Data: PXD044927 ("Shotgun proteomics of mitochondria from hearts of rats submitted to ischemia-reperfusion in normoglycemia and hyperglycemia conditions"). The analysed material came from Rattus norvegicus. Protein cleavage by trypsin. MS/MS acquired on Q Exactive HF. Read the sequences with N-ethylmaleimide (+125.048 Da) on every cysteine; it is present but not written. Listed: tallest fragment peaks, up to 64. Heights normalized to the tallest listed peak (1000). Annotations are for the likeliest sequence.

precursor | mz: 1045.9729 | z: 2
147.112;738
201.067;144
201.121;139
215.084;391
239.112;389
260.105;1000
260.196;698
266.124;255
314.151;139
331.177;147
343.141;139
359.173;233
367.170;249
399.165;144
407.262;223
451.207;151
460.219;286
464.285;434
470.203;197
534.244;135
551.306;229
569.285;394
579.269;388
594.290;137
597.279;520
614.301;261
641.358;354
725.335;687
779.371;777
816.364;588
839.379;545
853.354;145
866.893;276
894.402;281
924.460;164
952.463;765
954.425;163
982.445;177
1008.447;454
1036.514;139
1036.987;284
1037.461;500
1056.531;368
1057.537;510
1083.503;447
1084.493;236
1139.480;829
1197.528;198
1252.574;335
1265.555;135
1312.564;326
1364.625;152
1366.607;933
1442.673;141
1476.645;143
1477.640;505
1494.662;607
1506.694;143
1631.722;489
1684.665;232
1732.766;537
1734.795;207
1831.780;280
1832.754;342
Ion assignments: 147.112 -> y1 | 260.196 -> y2 | 407.262 -> y3 | 464.285 -> y4 | 779.371 -> y6 | 894.402 -> y7 | 1008.447 -> y8 | 1139.480 -> y9 | 1252.574 -> y10 | 1366.607 -> y11 | 1494.662 -> y12 | 1631.722 -> y13 | 816.364 -> y13²⁺ | 1732.766 -> y14 | 866.893 -> y14²⁺ | 260.105 -> b3 | 359.173 -> b4 | 460.219 -> b5 | 597.279 -> b6 | 725.335 -> b7 | 839.379 -> b8 | 952.463 -> b9 | 1083.503 -> b10 | 1312.564 -> b12 | 1684.665 -> b15 | 1476.645 -> y12-H2O | 1477.640 -> y12-NH3 | 579.269 -> b6-H2O | 331.177 -> a4 | 569.285 -> a6 | 1037.461 -> prec-NH3²⁺ | 201.121 -> int. VT | 239.112 -> int. TH | 266.124 -> int. HQ | 367.170 -> int. THQ
Peptide matches:
1) GAMVTHQNIMNDCSGFIK | 0.99
Modified residues: only the fixed ones
Calculated monoisotopic mass: 2089.9384 Da
Precursor error: -3.4 ppm
Matched intensity: 72%
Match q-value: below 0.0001
Protein match: Long-chain-fatty-acid--CoA ligase 1 (Acsl1, P18163)
Protein's organism: Rattus norvegicus
Neutral mass: 2089.931 Da
Stretches of unproven order: G1-M3, C13-S14